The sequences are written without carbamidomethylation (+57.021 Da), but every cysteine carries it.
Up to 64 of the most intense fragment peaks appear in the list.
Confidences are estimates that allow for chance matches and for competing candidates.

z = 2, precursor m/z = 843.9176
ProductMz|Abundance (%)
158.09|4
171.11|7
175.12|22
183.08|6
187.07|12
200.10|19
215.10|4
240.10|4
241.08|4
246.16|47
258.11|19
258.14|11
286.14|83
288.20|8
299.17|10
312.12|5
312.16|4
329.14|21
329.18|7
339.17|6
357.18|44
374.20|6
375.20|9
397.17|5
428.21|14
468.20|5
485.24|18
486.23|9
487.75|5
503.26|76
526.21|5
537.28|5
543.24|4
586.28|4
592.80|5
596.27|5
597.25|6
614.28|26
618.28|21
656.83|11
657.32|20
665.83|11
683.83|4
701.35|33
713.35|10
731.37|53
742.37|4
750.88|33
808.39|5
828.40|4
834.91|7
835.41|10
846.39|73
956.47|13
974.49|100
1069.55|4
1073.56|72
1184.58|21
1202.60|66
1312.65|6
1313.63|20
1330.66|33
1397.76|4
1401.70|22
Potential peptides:
  ADVAQEVKDLDQEAR: 0.99
Molecular formula: C69H115N21O28
Monoisotopic mass: 1685.8220 Da
Matched intensity: 95%
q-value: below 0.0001
Peak annotations:
y1 +R	175.12
y2 +A	246.16
y3 +E	375.20
y4 +Q	503.26
y5 +D	618.28
y6 +L	731.37
y7 +D	846.39
y8 +K	974.49
y8^2	487.75
y9 +V	1073.56
y9^2	537.28
y10 +E	1202.60
y11 +Q	1330.66
y11^2	665.83
y12 +A	1401.70
y12^2	701.35
y13^2 +V	750.88
y14^2 +D	808.39
b2 +AD	187.07
b3 +V	286.14
b4 +A	357.18
b5 +Q	485.24
b6 +E	614.28
b7 +V	713.35
b9 +KD	956.47
b10 +L	1069.55
b11 +D	1184.58
b11^2	592.80
b12^2 +Q	656.83
y1-NH3	158.09
y4-NH3	486.23
y11-NH3	1313.63
y11-NH3^2	657.32
y13-NH3^2	742.37
b4-H2O	339.17
b5-NH3	468.20
b6-H2O	596.27
b6-NH3	597.25
a3	258.14
a4	329.18
a6	586.28
precursor-H2O^2	834.91
precursor-NH3^2	835.41
int. VA	171.11
int. AQ	200.10
int. DV	215.10
int. QE-H2O	240.10
int. QE	258.11
int. VAQ	299.17
int. AQE	329.14
int. VAQE	428.21

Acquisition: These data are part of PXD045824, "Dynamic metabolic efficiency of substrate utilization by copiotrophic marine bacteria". Species in the dataset: Alteromonas macleodii and Ruegeria pomeroyi DSS-3. The sample: strain: DSS-3; material: cells; medium: glucose + acetate. Enzyme: trypsin. For these measurements the instrument was Orbitrap Fusion.